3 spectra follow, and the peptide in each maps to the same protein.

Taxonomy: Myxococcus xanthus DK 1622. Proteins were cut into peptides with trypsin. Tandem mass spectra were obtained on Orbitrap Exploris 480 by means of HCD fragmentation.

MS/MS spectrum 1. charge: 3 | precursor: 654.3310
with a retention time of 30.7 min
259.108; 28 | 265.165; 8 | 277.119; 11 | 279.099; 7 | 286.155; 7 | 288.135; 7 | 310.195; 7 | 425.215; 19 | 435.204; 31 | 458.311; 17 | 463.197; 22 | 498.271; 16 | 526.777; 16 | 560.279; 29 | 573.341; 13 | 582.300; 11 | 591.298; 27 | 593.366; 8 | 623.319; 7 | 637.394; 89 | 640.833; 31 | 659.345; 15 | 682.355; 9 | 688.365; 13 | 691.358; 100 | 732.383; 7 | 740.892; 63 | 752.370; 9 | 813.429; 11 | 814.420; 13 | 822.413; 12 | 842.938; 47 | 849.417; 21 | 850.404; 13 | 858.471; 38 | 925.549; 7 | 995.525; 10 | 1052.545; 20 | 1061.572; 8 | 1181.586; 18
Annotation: y4 at 458.311; y5 at 573.341; y6 at 688.365; y8 at 858.471; y9 at 995.525; y9(2+) at 498.271; y10 at 1052.545; y10(2+) at 526.777; y11 at 1181.586; y11(2+) at 591.298; y12(2+) at 640.833; y13(2+) at 691.358; y14(2+) at 740.892; y15(2+) at 814.420; y16(2+) at 842.938; b2 at 277.119; y11-H2O(2+) at 582.300; y13-H2O(2+) at 682.355; y14-NH3(2+) at 732.383; b2-H2O at 259.108; b4-H2O at 463.197
Top candidate: EFGFVTVEGHGIDDGLIR
Est. probability: 99%

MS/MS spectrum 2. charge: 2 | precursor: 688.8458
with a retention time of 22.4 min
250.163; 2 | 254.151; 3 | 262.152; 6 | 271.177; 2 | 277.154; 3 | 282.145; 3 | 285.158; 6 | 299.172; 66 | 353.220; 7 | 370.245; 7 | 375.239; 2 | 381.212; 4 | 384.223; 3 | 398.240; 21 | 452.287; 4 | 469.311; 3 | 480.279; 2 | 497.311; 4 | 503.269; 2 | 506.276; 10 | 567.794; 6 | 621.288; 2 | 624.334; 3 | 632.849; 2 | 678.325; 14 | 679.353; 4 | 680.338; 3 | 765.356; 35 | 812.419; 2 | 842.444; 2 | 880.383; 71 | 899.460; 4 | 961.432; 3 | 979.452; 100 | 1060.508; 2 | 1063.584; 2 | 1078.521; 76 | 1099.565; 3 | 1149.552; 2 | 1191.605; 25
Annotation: y2 at 262.152; y3 at 375.239; y4 at 506.276; y6 at 678.325; y7 at 765.356; y8 at 880.383; y9 at 979.452; y10 at 1078.521; y11 at 1191.605; b3 at 299.172; b4 at 398.240; b5 at 497.311; y10-H2O at 1060.508; b3-NH3 at 282.145; b4-NH3 at 381.212; b5-NH3 at 480.279; a3 at 271.177; a4 at 370.245; a5 at 469.311; parent-NH3(2+) at 680.338
Top candidate: GQIVVDSGDMLSR
Est. probability: 99%

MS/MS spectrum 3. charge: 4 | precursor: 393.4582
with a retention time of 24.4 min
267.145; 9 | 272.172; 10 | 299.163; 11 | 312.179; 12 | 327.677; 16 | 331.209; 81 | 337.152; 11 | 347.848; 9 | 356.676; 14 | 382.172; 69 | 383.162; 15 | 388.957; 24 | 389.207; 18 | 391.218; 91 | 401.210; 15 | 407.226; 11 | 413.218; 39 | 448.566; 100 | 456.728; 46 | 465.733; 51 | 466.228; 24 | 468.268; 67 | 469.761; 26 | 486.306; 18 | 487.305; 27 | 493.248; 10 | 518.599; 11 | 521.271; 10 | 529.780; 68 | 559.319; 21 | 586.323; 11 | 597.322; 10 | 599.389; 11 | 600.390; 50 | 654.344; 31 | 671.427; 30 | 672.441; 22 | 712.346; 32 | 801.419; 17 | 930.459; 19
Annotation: y3 at 331.209; y4 at 468.268; y5 at 654.344; y5(2+) at 327.677; y6 at 801.419; y6(2+) at 401.210; y7 at 930.459; y7(2+) at 465.733; y8(2+) at 529.780; y9(2+) at 586.323; y9(3+) at 391.218; y11(3+) at 448.566; y7-H2O(2+) at 456.728; y8-NH3(2+) at 521.271; b3-H2O at 267.145; b4-H2O at 382.172; b6-H2O(2+) at 312.179; parent-H2O(4+) at 388.957; parent-H2O(4+) M+1 at 389.207
Top candidate: QVGDLKEFWHVGR
Est. probability: 99%

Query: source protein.
2-oxoglutarate-dependent ethylene/succinate-forming enzyme (MXAN_1466, Q1DCA0).

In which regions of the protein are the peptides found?
EFGFVTVEGHGIDDGLIR (37-54), QVGDLKEFWHVGR (97-109), GQIVVDSGDMLSR (233-245).

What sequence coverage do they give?
Residues covered: 44; residues in the protein: 320; coverage: 14%.